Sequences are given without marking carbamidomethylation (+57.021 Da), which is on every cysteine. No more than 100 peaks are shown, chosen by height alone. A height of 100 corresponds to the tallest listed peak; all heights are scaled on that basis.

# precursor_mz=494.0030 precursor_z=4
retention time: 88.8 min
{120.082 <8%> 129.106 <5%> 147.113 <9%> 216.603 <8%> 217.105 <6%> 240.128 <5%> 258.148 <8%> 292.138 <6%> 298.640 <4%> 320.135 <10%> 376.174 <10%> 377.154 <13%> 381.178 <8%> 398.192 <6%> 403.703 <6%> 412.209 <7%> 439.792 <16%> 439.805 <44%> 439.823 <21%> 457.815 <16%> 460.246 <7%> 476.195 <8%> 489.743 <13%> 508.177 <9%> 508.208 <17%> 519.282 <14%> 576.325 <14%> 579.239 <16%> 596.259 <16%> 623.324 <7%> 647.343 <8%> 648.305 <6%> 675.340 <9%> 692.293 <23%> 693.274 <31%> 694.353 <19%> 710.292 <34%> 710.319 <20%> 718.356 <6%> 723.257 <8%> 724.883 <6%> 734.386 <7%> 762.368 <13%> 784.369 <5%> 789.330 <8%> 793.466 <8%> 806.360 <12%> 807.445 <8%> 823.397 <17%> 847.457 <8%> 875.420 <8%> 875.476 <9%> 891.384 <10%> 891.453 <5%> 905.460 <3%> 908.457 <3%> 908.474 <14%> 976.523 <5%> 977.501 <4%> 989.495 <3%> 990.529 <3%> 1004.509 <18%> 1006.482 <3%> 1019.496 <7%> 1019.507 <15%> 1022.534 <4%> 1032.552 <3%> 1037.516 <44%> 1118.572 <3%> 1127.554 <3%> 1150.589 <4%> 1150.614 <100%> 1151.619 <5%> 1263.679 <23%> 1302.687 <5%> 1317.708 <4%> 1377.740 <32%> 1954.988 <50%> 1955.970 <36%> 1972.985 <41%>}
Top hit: QAHGMANILEDRFTLEK
ID confidence: 99%
Formula: C85H137N25O27S | Error: -0.4 ppm | Cleavages seen: 8 of 16 | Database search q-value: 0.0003 | Measured neutral mass: 1971.983 Da | Order not shown by the fragments: Q1-M5, R12-E16
Fragment annotation: 120.082 [F immonium] | 147.113 [y1] | 258.148 [y2-18] | 320.135 [b3-17] | 376.174 [b4-18] | 377.154 [b4-17] | 489.743 [parent-17^4+] | 579.239 [b6-17] | 596.259 [b6] | 692.293 [b7-18] | 693.274 [b7-17] | 710.292 [b7] | 724.883 [y12^2+] | 784.369 [b14-17^2+] | 793.466 [y6] | 806.360 [b8-17] | 823.397 [b8] | 891.453 [y7-17] | 908.474 [y7] | 1019.507 [y8-18] | 1037.516 [y8] | 1150.614 [y9] | 1151.619 [y9 M+1] | 1263.679 [y10] | 1377.740 [y11] | 1972.985 [parent]

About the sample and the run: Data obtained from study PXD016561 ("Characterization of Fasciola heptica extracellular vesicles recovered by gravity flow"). The origin of the sample is Fasciola hepatica. Sample conditions: material: extracellular vesicles from excretory-secretory products; time: adult stage, 5 h culture; extract: gravity flow dialysis isolation. The protease here was trypsin.